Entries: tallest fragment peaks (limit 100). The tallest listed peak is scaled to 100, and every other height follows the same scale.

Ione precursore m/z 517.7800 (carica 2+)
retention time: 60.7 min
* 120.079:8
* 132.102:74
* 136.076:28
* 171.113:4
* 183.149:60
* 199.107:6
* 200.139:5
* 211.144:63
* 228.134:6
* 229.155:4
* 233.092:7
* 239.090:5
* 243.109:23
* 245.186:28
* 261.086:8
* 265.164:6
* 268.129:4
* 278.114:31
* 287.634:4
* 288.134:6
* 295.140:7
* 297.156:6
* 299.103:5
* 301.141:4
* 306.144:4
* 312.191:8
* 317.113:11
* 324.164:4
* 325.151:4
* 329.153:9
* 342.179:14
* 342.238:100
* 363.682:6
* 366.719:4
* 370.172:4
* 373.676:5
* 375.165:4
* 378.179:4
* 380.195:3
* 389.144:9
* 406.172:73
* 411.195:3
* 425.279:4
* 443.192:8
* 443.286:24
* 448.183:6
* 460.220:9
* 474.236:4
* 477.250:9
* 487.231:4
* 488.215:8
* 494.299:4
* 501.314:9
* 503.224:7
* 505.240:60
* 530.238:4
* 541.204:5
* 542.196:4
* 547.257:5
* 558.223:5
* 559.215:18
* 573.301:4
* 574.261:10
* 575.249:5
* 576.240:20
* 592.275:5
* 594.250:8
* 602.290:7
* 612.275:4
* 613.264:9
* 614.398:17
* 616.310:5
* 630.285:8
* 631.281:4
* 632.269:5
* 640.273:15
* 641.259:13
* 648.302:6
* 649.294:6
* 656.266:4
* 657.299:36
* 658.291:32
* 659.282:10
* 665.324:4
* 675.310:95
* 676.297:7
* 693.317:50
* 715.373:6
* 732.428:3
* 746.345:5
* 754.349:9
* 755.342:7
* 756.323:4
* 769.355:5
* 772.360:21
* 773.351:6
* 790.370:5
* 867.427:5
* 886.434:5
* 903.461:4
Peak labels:
y1 +L: 132.102
y2 +L: 245.186
y3 +P: 342.238
y4 +T: 443.286
b2 +YN: 278.114
b3 +Q: 406.172
b4 +V: 505.240
b5 +S: 592.275
b6 +T: 693.317
b7 +P: 790.370
b8 +L: 903.461
y4-H2O: 425.279
b2-NH3: 261.086
b3-NH3: 389.144
b4-H2O: 487.231
b4-NH3: 488.215
b5-H2O: 574.261
b5-NH3: 575.249
b6-H2O: 675.310
b6-NH3: 676.297
b7-H2O: 772.360
b7-NH3: 773.351
b8-NH3: 886.434
a3: 378.179
a6: 665.324
int(TP-CO): 171.113
int(PL-CO): 183.149
int(TP): 199.107
int(QV-CO): 200.139
int(PL): 211.144
int(QV): 228.134
int(NQ): 243.109
int(TPL): 312.191
int(NQV): 342.179
Y immonium: 136.076
Best match: YNQVSTPLL (confident, 99%)
Mods: none
Chemical formula: C47H75N11O15
Theoretical neutral mass: 1033.5444 Da
Intensity explained: 64%
Backbone bonds with an ion: 7 of 8
Protein: Inter-alpha-trypsin inhibitor heavy chain H2 (ITIH2, P19823)

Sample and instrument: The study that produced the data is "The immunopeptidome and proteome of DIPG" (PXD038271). Source species: Homo sapiens. Protease digestion: not performed.